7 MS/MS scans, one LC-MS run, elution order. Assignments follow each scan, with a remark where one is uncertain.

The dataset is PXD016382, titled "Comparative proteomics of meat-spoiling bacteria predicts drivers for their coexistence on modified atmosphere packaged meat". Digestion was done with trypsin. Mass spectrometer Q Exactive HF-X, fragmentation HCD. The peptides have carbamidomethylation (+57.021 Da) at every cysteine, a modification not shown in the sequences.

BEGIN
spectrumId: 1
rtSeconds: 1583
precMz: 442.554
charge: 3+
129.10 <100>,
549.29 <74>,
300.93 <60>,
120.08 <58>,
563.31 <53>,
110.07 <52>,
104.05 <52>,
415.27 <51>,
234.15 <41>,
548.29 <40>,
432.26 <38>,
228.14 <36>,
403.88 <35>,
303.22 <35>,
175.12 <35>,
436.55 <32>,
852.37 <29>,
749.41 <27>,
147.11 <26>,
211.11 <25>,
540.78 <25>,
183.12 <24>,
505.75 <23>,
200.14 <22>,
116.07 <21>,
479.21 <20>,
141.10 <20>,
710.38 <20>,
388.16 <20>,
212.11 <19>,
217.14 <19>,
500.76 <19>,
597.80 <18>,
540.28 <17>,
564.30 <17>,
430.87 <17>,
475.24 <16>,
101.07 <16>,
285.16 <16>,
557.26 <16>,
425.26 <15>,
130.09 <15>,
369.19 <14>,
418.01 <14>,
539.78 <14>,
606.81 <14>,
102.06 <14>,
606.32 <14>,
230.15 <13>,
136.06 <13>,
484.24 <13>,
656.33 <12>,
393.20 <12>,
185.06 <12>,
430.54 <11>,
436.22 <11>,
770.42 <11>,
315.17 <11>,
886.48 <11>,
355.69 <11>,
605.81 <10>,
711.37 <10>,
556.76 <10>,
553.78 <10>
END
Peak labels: y(1) 175.12 | y(2) 303.22 | y(3) 432.26 | y(4) 563.31 | y(5) 710.38 | y(5)(2+) 355.69 | y(7)(2+) 484.24 | y(8)(2+) 548.29 | y(9)(3+) 403.88 | y(7)-H2O(2+) 475.24 | y(8)-NH3(2+) 539.78 | p-H2O(3+) 436.22 | p-NH3(3+) 436.55 | imm(Q) 101.07 | imm(E) 102.06 | imm(M) 104.05 | imm(F) 120.08 | y(8)-NH3(2+) M+1 540.28
Possible peptides:
1) DNKEQFMEKR isolated at M+1, probability 0.70
2) DN[+0.9840]KEQFMEKR, probability 0.25
The extra dalton could be deamidation or an isotope peak.
Measured neutral mass: 1324.640 Da (M+1 peak)

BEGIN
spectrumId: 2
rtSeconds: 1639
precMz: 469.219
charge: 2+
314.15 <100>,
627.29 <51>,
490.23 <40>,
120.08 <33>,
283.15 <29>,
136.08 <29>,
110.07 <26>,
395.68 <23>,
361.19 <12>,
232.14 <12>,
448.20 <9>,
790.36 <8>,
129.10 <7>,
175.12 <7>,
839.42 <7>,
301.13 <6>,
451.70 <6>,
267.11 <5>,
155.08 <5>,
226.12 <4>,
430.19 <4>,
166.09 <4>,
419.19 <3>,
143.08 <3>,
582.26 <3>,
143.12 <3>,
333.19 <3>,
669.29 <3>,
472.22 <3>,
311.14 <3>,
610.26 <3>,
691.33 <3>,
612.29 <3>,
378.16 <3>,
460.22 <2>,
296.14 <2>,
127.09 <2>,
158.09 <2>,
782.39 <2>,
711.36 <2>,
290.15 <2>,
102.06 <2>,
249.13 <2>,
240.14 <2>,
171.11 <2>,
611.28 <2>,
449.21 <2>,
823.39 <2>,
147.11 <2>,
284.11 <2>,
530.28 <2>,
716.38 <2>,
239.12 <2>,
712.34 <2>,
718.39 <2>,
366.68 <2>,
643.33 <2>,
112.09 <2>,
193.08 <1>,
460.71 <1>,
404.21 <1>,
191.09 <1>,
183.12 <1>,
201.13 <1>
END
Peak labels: y(1) 175.12 | y(2) 232.14 | y(3) 361.19 | y(4) 490.23 | y(5) 627.29 | y(5)(2+) 314.15 | y(6) 790.36 | y(6)(2+) 395.68 | b(2) 311.14 | b(3) 448.20 | y(1)-NH3 158.09 | y(4)-H2O 472.22 | y(5)-NH3 610.26 | b(3)-H2O 430.19 | a(2) 283.15 | p-H2O(2+) 460.22 | internal HE-CO 239.12 | internal HE 267.11 | internal YH 301.13 | imm(E) 102.06 | imm(H) 110.07 | imm(R-NH3) 112.09 | imm(F) 120.08 | imm(Y) 136.08
Possible peptides:
1) FYHEEGR, probability 0.99
Intensity explained: 80%; Bonds covered: 6 of 6; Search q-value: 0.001; Measured neutral mass: 936.423 Da; Order not fixed by the main ion series: none

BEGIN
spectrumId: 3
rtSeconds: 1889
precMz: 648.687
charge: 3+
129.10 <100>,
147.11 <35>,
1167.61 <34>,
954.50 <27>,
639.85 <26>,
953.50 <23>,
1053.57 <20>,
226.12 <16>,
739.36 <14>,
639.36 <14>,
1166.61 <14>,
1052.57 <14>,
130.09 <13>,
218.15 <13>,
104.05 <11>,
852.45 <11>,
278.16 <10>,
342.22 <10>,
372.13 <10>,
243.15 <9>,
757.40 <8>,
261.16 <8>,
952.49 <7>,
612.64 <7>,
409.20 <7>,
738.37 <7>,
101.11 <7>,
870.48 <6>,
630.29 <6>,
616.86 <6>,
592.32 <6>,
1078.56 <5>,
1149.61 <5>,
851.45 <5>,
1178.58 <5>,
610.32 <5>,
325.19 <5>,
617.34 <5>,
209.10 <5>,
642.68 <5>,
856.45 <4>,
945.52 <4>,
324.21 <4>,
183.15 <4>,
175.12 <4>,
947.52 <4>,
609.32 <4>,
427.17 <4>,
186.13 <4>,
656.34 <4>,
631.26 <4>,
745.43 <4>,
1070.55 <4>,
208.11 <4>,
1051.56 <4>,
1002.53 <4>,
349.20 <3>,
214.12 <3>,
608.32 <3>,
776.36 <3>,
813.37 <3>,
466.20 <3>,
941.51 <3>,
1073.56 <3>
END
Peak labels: y(1) 147.11 | y(2) 261.16 | y(5) 617.34 | y(6) 745.43 | y(8) 1002.53 | y(9) 1073.56 | b(6) 656.34 | b(7) 757.40 | b(8) 870.48 | b(9) 941.51 | b(10) 1070.55 | y(1)-H2O 129.10 | y(1)-NH3 130.09 | y(2)-H2O 243.15 | y(3)-H2O 342.22 | y(7)-NH3 856.45 | b(7)-H2O 739.36 | b(10)-H2O 1052.57 | p-NH3(3+) 642.68 | imm(K) 101.11 | b(10)-H2O M+1 1053.57
Possible peptides:
1) LREDAATLAEQKEQVNK isolated at M+1, probability 0.99
Intensity explained: 44%; Bonds covered: 9 of 16; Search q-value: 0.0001; Measured neutral mass: 1943.039 Da (M+1 peak); Order not fixed by the main ion series: L1-A6, E13-V15

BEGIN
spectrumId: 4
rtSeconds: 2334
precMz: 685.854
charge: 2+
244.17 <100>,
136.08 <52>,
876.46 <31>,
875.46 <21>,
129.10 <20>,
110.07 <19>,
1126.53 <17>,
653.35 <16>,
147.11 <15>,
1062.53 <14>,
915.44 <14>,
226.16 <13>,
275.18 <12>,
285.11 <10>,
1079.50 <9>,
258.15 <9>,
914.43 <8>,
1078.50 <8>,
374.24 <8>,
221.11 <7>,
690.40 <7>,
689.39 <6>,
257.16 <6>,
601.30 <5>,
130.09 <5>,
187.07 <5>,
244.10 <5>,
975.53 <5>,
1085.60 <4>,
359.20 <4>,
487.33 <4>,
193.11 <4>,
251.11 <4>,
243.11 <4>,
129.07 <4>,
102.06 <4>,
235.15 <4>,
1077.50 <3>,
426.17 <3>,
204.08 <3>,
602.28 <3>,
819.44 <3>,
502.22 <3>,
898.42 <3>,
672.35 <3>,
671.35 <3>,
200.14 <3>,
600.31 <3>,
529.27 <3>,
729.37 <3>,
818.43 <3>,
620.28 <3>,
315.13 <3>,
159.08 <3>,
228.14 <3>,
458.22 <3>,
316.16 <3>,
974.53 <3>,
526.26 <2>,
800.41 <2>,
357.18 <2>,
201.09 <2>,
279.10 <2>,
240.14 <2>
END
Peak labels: y(1) 147.11 | y(2) 244.17 | y(3) 359.20 | y(10) 1085.60 | b(2) 285.11 | b(8) 898.42 | b(10) 1126.53 | y(1)-H2O 129.10 | y(1)-NH3 130.09 | y(2)-H2O 226.16 | b(2)-CH4SO 221.11 | b(10)-CH4SO 1062.53 | p-CH4SO(2+) 653.35 | internal GVT-H2O 240.14 | internal GVT 258.15 | imm(E) 102.06 | imm(H) 110.07
Possible peptides:
1) HM[+15.9949]ENGVTLLDPK isolated at M+1, probability 0.75
Measured neutral mass: 1369.693 Da (M+1 peak)

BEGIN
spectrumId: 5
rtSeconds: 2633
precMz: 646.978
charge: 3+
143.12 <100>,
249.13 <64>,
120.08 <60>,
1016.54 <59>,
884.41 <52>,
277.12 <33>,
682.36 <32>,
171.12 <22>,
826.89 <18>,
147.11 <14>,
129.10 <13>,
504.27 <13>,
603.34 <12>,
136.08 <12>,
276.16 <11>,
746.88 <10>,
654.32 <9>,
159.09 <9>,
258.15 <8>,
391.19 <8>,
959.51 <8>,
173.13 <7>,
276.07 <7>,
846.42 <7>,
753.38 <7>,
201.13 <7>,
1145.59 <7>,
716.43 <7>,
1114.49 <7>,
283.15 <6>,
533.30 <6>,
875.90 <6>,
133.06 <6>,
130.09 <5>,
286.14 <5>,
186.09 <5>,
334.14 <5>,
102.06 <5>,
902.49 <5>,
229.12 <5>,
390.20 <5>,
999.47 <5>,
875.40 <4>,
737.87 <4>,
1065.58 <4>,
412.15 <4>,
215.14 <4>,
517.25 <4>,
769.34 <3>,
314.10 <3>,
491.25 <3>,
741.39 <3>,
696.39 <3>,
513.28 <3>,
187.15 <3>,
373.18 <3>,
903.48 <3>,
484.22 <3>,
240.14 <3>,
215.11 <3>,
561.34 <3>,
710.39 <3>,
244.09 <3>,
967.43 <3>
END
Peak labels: y(1) 147.11 | y(2) 276.16 | y(3) 390.20 | y(4) 491.25 | y(5) 654.32 | y(11)(2+) 682.36 | y(12)(2+) 746.88 | y(13)(2+) 826.89 | y(14)(2+) 884.41 | b(2) 171.12 | b(3) 286.14 | y(1)-H2O 129.10 | y(1)-NH3 130.09 | y(3)-NH3 373.18 | y(12)-H2O(2+) 737.87 | y(14)-H2O(2+) 875.40 | y(14)-NH3(2+) 875.90 | a(2) 143.12 | a(3) 258.15 | internal ID-CO 201.13 | internal ID 229.12 | internal NE 244.09 | internal DC 276.07 | internal PIRIDD 710.39 | imm(E) 102.06 | imm(Y) 136.08
Possible peptides:
1) GIDCEPIRIDDYTNEK isolated at M+1, probability 0.99
Intensity explained: 48%; Bonds covered: 9 of 15; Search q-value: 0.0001; Measured neutral mass: 1937.912 Da (M+1 peak); Order not fixed by the main ion series: G1-I2, P6-D11

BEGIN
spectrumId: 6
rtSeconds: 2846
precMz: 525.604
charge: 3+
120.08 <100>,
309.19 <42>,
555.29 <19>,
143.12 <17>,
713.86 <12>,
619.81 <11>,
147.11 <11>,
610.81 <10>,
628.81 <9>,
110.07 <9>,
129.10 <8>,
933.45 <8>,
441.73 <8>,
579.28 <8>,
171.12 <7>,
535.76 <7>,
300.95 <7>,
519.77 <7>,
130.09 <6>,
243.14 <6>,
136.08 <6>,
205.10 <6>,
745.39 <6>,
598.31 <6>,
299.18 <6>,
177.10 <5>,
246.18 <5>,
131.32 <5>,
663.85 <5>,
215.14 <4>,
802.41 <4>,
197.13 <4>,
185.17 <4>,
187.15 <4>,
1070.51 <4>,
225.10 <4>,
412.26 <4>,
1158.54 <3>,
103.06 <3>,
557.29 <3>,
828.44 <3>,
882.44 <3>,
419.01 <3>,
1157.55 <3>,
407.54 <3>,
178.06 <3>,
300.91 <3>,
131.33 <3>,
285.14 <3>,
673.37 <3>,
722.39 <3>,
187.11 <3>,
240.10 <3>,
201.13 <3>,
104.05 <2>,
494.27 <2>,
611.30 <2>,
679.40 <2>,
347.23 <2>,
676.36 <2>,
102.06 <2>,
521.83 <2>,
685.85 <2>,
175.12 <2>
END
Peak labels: y(1) 147.11 | y(2) 246.18 | y(3) 347.23 | y(5) 673.37 | y(6) 802.41 | y(7) 933.45 | y(8) 1070.51 | y(8)(2+) 535.76 | y(9) 1157.55 | y(9)(2+) 579.28 | y(10)(2+) 628.81 | y(12)(2+) 713.86 | b(2) 205.10 | y(1)-H2O 129.10 | y(1)-NH3 130.09 | y(10)-H2O(2+) 619.81 | a(2) 177.10 | internal GI-CO 143.12 | internal GI 171.12 | internal VS 187.11 | internal TV 201.13 | internal SH 225.10 | imm(E) 102.06 | imm(M) 104.05 | imm(H) 110.07 | imm(F) 120.08 | imm(Y) 136.08
Possible peptides:
1) FGIVSHMEYYTVK isolated at M+1, probability 0.99
Intensity explained: 57%; Bonds covered: 11 of 12; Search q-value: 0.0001; Measured neutral mass: 1573.790 Da (M+1 peak); Order not fixed by the main ion series: none

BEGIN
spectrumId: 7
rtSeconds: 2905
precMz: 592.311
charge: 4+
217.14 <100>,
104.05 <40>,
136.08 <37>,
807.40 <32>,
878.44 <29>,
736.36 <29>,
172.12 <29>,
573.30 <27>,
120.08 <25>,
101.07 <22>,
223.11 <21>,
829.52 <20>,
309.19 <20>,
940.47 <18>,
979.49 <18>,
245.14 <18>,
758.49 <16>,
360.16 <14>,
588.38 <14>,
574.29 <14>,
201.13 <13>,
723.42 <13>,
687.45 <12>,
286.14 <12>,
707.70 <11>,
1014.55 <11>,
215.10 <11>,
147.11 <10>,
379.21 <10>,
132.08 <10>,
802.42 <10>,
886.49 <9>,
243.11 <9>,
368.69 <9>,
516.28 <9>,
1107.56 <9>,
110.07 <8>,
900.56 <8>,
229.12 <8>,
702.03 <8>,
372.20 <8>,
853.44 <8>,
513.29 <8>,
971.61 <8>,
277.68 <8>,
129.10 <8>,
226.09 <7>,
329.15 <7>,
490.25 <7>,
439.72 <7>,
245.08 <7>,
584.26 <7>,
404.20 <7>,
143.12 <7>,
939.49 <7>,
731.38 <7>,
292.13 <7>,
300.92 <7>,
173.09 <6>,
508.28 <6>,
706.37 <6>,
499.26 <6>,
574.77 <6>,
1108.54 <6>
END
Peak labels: y(3) 379.21 | y(4) 516.28 | y(5) 573.30 | y(6) 736.36 | y(6)(2+) 368.69 | y(7) 807.40 | y(7)(2+) 404.20 | y(8) 878.44 | y(8)(2+) 439.72 | y(9) 979.49 | y(9)(2+) 490.25 | y(10) 1107.56 | y(18)(3+) 707.70 | b(2) 245.14 | b(3) 360.16 | a(2) 217.14 | internal TA 173.09 | internal LD-CO 201.13 | internal LD 229.12 | internal YQ 292.13 | internal DLQR 513.29 | internal PIYQQT 731.38 | imm(Q) 101.07 | imm(M) 104.05 | imm(H) 110.07 | imm(F) 120.08 | imm(Y) 136.08
Possible peptides:
1) MLDLQRPIYQQTAAYGHFGR isolated at M+1, probability 0.90
Intensity explained: 57%; Bonds covered: 10 of 19; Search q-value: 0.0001; Measured neutral mass: 2365.215 Da (M+1 peak); Order not fixed by the main ion series: M1-L2, L4-Q10, F18-R20